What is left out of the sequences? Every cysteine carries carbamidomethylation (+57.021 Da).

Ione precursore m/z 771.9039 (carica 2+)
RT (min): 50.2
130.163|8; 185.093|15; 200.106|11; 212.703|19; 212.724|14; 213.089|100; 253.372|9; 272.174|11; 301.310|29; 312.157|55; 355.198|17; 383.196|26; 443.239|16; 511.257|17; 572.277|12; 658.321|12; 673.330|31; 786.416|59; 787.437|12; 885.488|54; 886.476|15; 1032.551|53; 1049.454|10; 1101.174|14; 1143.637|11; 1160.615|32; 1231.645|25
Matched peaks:
185.093	a2
200.106	AQ internal
213.089	b2
272.174	y2
312.157	b3
355.198	a4
383.196	b4
443.239	y4
511.257	b5
572.277	y5
658.321	b6
673.330	y6
786.416	y7
885.488	y8
1032.551	y9
1160.615	y10
1231.645	y11
Best hit: PDVAQFVLTEGNPR
Confidence: very high
Chemical formula: C68H107N19O22
Calculated monoisotopic mass: 1541.7838 Da
Bond coverage: 10 of 13
From protein: Interstitial collagenase (MMP1, P03956)
Observed mass: 1541.793 Da
Stretches of unproven order: P1-D2, G11-N12, P13-R14

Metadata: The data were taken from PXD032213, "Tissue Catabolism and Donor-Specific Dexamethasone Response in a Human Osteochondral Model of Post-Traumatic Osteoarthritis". Species: Homo sapiens. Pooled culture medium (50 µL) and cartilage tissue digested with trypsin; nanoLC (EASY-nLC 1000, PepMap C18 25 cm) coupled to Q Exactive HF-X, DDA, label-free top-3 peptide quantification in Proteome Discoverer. Proteolytic enzyme: trypsin. Acquisition: HCD on Q Exactive HF-X.